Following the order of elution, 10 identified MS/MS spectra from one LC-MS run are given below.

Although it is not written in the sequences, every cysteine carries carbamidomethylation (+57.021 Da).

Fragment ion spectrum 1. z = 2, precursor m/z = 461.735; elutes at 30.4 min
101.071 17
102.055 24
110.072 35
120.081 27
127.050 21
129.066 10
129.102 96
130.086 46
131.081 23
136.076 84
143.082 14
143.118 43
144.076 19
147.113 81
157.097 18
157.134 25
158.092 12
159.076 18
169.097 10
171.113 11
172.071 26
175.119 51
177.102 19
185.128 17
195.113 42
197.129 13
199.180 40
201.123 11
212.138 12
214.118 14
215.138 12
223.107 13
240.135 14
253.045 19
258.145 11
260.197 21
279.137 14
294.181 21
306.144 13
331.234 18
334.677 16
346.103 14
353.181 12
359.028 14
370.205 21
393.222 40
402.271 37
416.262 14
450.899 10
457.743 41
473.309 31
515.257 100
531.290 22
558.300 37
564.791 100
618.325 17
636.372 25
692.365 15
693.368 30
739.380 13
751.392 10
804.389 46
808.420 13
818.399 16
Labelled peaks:
mz,ion
147.113,y1
260.197,y2
331.234,y3
402.271,y4
473.309,y5
636.372,y6
751.392,y7
808.420,y8
172.071,b2
129.102,y1-H2O
130.086,y1-NH3
144.076,a2
214.118,int AAA
306.144,int YAA
136.076,immonium Y
Proposed peptide: NGDYAAAIK (prob. 99%)
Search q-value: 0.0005 | Measured neutral mass: 921.455 Da

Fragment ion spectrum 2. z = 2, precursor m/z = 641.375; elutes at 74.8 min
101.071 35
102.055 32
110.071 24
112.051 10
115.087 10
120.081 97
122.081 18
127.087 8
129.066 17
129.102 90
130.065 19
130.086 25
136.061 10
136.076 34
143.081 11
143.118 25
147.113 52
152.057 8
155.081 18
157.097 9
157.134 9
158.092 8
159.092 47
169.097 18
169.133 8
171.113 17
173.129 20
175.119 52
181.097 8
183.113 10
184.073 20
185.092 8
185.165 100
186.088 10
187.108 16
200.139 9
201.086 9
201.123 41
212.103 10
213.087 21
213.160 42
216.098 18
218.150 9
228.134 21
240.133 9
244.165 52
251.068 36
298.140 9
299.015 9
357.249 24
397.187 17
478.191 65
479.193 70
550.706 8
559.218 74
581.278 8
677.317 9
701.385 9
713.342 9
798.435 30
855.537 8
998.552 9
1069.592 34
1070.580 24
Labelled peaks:
mz,ion
147.113,y1
244.165,y2
357.249,y3
998.552,y9
1069.592,y10
213.160,b2
713.342,b7
129.102,y1-H2O
130.086,y1-NH3
185.165,a2
228.134,int VAG
102.055,immonium E
Proposed peptide: IVAGEENLVLPK (prob. 99%)
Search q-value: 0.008 | Measured neutral mass: 1280.735 Da

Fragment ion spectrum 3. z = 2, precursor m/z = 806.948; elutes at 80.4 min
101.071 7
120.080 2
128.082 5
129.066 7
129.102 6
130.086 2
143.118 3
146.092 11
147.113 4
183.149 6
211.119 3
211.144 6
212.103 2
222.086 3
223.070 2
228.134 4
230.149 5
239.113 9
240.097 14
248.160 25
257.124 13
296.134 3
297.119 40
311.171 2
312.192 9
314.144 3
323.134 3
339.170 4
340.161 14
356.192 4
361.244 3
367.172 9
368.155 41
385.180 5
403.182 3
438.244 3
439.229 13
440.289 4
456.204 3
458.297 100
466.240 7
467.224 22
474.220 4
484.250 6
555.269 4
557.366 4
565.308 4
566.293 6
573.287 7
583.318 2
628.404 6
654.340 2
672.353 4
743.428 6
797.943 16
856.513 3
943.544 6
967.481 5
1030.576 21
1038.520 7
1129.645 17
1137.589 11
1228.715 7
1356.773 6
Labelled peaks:
mz,ion
147.113,y1
248.160,y2
361.244,y3
458.297,y4
557.366,y5
628.404,y6
743.428,y7
856.513,y8
943.544,y9
1030.576,y10
1129.645,y11
1228.715,y12
1356.773,y14
257.124,b2
314.144,b3
385.180,b4
484.250,b5
583.318,b6
129.102,y1-H2O
130.086,y1-NH3
230.149,y2-H2O
440.289,y4-H2O
239.113,b2-H2O
240.097,b2-NH3
296.134,b3-H2O
297.119,b3-NH3
367.172,b4-H2O
368.155,b4-NH3
466.240,b5-H2O
467.224,b5-NH3
565.308,b6-H2O
566.293,b6-NH3
967.481,b10-H2O
1038.520,b11-H2O
1137.589,b12-H2O
101.071,a1
797.943,prec-H2O++
129.066,int GA
183.149,int PI-CO
211.144,int PI
228.134,int GAV
312.192,int PIT
356.192,int QGAV
403.182,int SSLD
Proposed peptide: QQGAVVSSLDAVPITK (prob. 99%)
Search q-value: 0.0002 | Measured neutral mass: 1611.881 Da

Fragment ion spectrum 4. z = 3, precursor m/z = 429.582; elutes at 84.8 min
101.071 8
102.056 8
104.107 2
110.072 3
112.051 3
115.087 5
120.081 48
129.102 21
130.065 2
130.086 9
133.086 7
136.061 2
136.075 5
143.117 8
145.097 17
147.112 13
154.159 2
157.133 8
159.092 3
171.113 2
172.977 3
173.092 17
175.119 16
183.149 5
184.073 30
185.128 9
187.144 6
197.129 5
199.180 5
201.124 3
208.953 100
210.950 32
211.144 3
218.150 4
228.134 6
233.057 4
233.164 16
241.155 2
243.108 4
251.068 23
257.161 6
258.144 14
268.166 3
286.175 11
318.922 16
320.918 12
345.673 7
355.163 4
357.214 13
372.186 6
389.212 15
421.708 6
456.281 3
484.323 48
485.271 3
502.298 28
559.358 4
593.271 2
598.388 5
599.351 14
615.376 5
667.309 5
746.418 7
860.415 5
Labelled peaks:
mz,ion
147.112,y1
389.212,y3
502.298,y4
615.376,y5
173.092,b2
286.175,b3
357.214,b4
456.281,b5
129.102,y1-H2O
130.086,y1-NH3
257.161,y2-H2O
258.144,y2-NH3
372.186,y3-NH3
485.271,y4-NH3
268.166,b3-H2O
145.097,a2
101.071,immonium Q
Proposed peptide: TAIAVDTILNQK (prob. 99%)
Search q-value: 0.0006 | Measured neutral mass: 1285.724 Da

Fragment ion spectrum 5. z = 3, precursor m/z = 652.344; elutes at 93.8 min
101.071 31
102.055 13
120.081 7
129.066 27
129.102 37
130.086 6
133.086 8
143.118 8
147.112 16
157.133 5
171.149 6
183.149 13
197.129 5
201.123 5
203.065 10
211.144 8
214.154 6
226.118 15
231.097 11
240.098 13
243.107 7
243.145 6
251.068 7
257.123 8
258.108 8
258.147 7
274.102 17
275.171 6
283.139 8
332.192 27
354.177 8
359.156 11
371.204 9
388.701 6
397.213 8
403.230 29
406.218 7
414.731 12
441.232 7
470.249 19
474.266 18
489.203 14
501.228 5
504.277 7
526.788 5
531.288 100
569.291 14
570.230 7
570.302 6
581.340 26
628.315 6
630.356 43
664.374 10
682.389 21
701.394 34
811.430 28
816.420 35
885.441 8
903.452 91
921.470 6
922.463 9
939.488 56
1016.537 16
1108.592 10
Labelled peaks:
mz,ion
147.112,y1
275.171,y2
332.192,y3
403.230,y4
474.266,y5
531.288,y6
630.356,y7
701.394,y8
816.420,y9
903.452,y10
1016.537,y11
129.066,b2
243.107,b3
371.204,b4
581.340,b6
682.389,b7
811.430,b8
406.218,b8++
939.488,b9
470.249,b9++
526.788,b10++
570.302,b11++
129.102,y1-H2O
130.086,y1-NH3
258.147,y2-NH3
885.441,y10-H2O
628.315,y13-H2O++
354.177,b4-NH3
226.118,b5-NH3++
664.374,b7-H2O
397.213,b8-H2O++
921.470,b9-H2O
922.463,b9-NH3
101.071,a2
183.149,int PI-CO
201.123,int IS
203.065,int SD
211.144,int PI
231.097,int TE
240.098,int EQ-H2O
243.145,int NK
257.123,int AGQ
258.108,int EQ
274.102,int SDA
359.156,int TEQ
441.232,int PITE
569.291,int PITEQ
102.055,immonium E
Proposed peptide: AGNKPITEQISDAVGAAGQK (prob. 99%)
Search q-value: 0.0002 | Measured neutral mass: 1954.010 Da

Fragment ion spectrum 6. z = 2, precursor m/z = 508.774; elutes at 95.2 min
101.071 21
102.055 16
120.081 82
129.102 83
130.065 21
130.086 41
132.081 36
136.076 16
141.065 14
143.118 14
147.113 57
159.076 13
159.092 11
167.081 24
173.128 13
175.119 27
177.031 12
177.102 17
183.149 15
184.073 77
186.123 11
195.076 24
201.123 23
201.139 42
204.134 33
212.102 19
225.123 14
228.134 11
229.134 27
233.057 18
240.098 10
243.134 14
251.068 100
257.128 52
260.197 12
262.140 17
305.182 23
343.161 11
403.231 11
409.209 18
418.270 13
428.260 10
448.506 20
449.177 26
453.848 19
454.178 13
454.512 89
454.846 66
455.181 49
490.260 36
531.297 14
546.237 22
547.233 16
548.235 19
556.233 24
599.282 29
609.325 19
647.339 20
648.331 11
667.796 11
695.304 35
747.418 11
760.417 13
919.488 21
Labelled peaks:
mz,ion
147.113,y1
305.182,y3
647.339,y6
760.417,y7
257.128,b4
129.102,y1-H2O
130.086,y1-NH3
201.123,y2-NH3
102.055,immonium E
Proposed peptide: AAGGLEVNSAK (prob. 90%)
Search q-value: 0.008 | Measured neutral mass: 1015.533 Da

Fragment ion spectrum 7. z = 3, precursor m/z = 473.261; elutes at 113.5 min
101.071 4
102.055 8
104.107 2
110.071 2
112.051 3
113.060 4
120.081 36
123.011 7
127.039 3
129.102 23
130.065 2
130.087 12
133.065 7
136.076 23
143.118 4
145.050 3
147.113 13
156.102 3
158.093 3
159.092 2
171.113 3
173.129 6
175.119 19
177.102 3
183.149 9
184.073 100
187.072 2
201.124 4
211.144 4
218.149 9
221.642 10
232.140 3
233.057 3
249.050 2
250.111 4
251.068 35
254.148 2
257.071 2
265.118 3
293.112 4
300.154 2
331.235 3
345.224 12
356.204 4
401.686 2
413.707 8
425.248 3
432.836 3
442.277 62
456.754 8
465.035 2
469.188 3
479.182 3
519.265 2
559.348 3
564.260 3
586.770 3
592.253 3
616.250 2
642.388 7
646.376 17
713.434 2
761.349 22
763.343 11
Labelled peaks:
mz,ion
175.119,y1
232.140,y2
345.224,y3
442.277,y4
221.642,y4++
642.388,y6
713.434,y7
293.112,b2
479.182,b4
592.253,b5
158.093,y1-NH3
425.248,y4-NH3
265.118,a2
300.154,int EGI
102.055,immonium E
136.076,immonium Y
Proposed peptide: YEEGILASIPLGR (prob. 99%)
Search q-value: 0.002 | Measured neutral mass: 1416.761 Da

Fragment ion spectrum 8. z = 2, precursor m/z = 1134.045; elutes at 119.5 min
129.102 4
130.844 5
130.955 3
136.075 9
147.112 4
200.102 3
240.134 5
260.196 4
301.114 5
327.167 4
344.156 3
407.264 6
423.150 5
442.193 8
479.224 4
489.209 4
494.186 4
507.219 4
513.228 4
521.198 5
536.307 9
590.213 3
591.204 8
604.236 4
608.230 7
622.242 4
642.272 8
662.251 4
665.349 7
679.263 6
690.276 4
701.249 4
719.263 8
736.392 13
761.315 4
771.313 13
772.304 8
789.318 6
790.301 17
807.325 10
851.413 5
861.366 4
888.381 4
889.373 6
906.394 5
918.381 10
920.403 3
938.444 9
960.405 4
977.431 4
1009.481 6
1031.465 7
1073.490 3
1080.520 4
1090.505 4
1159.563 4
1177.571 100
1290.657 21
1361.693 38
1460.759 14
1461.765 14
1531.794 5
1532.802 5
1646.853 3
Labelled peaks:
mz,ion
147.112,y1
260.196,y2
407.264,y3
536.307,y4
665.349,y5
736.392,y6
851.413,y7
938.444,y8
1009.481,y9
1080.520,y10
1177.571,y11
1290.657,y12
1361.693,y13
1460.759,y14
1531.794,y15
200.102,b3
344.156,b5
507.219,b6
622.242,b7
807.325,b9
906.394,b10
977.431,b11
1090.505,b12
129.102,y1-H2O
1159.563,y11-H2O
489.209,b6-H2O
604.236,b7-H2O
719.263,b8-NH3
789.318,b9-H2O
790.301,b9-NH3
888.381,b10-H2O
889.373,b10-NH3
960.405,b11-NH3
1073.490,b12-NH3
479.224,a6
240.134,int PAA
301.114,int DNA
327.167,int PAAS
423.150,int SGYD
442.193,int PAASD
513.228,int PAASDA
136.075,immonium Y
1461.765,y14 M+1
1532.802,y15 M+1
Proposed peptide: GAASGYDNAVALPAASDAEEFLK (prob. 99%)
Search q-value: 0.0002 | Measured neutral mass: 2266.075 Da

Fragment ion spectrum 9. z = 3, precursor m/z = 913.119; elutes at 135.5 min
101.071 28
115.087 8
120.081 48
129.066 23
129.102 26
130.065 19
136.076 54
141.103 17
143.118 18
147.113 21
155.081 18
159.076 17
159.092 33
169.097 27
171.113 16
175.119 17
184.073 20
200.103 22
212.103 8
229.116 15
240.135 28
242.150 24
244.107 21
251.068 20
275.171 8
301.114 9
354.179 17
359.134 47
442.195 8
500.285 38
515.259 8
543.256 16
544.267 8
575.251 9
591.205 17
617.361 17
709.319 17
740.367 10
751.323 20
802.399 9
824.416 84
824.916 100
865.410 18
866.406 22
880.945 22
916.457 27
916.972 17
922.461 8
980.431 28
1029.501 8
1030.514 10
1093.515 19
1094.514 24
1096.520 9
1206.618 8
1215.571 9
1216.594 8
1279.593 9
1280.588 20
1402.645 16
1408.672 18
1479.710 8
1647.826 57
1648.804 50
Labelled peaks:
mz,ion
147.113,y1
617.361,y5
1206.618,y10
1408.672,y12
1479.710,y13
740.367,y13++
1647.826,y15
824.416,y15++
880.945,y16++
916.457,y17++
129.066,b2
200.103,b3
129.102,y1-H2O
101.071,a2
240.135,int PAA
242.150,int AVA
301.114,int DNA
442.195,int PAASD
120.081,immonium F
136.076,immonium Y
824.916,y15++ M+1
Proposed peptide: GAASGYDNAVALPAASDAEEFLKENVK (prob. 90%)
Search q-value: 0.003 | Measured neutral mass: 2736.335 Da

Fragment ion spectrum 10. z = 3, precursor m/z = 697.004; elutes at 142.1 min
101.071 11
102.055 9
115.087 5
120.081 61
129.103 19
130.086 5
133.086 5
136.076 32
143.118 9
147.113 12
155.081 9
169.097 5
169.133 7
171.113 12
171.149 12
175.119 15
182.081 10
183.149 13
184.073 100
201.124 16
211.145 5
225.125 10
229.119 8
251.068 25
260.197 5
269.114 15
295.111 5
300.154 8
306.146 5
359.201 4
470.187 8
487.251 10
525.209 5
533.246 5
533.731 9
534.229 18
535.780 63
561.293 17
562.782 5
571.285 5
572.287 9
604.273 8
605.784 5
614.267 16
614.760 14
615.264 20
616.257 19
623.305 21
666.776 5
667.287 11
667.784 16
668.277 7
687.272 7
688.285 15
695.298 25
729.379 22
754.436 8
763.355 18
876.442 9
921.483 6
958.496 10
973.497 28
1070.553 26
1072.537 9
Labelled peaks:
mz,ion
175.119,y1
561.293,y5
763.355,y7
876.442,y8
973.497,y9
487.251,y9++
1070.553,y10
535.780,y10++
295.111,b2
525.209,b4
300.154,int GEI
102.055,immonium E
120.081,immonium F
Proposed peptide: M(ox)FETFSFLPPLSDGEISR (prob. 90%)
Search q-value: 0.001 | Measured neutral mass: 2087.990 Da

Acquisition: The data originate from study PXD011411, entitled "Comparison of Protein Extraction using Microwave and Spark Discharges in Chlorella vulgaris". In terms of species, the sample is from Chlorella vulgaris. Recorded for this sample: material: whole cells; treatment: spark discharge; extract: pellet; time: directly processed. Peptides were generated by digestion with trypsin. The measurements used Q Exactive as the mass spectrometer and HCD for fragmentation.